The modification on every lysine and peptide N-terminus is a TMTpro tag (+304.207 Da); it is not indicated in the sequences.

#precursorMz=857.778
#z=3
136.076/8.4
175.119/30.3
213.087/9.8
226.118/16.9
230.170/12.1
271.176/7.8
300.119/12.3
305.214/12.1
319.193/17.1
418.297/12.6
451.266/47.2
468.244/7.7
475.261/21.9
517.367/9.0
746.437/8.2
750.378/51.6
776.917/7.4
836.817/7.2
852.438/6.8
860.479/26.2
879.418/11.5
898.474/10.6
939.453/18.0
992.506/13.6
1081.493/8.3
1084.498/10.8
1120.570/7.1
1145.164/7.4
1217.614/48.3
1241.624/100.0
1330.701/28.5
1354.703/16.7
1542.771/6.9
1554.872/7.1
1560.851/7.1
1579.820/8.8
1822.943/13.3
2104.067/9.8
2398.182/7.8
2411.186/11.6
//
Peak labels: y1 +R at 175.119; y3 +YL at 451.266; y6 +PSD at 750.378; y7 +E at 879.418; y8 +L at 992.506; y9 +Q at 1120.570; y10 +P at 1217.614; y11 +I at 1330.701; y13 +PD at 1542.771; b7 at 1241.624; b8 +I at 1354.703; b10 +PQ at 1579.820; y2-NH3 at 271.176; b4-NH3 at 898.474; int(PD) at 213.087; int(PQ) at 226.118; int(PSD) at 300.119; int(PQLE) at 468.244; imm(Y) at 136.076; cleaved tag at 305.214
Best hit: YYRQNPDIPQLEPSDYLR
Probability: 0.99
Other contenders: nothing close
Formula: C110[13C]7H176N28[15N]2O35; Calculated mass: 2570.3090 Da; Explained intensity: 67%; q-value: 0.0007; From protein: Peroxisomal bifunctional enzyme (Ehhadh, Q9DBM2); Precursor neutral mass: 2570.312 Da; Order not shown by the fragments: Y1-N5, P6-D7, P13-D15, Y16-L17

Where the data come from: Organism: Mus musculus. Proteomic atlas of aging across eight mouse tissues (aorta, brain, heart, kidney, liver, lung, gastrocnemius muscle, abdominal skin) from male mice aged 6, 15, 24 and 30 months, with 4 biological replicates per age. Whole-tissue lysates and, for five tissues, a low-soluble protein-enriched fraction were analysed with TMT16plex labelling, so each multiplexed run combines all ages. The sample: strain: C57BL/6J; genotype: wild type; mixed in run: ages 6, 15, 24 and 30 months. The enzyme used for digestion was trypsin. Instrument of acquisition: Orbitrap Fusion Lumos.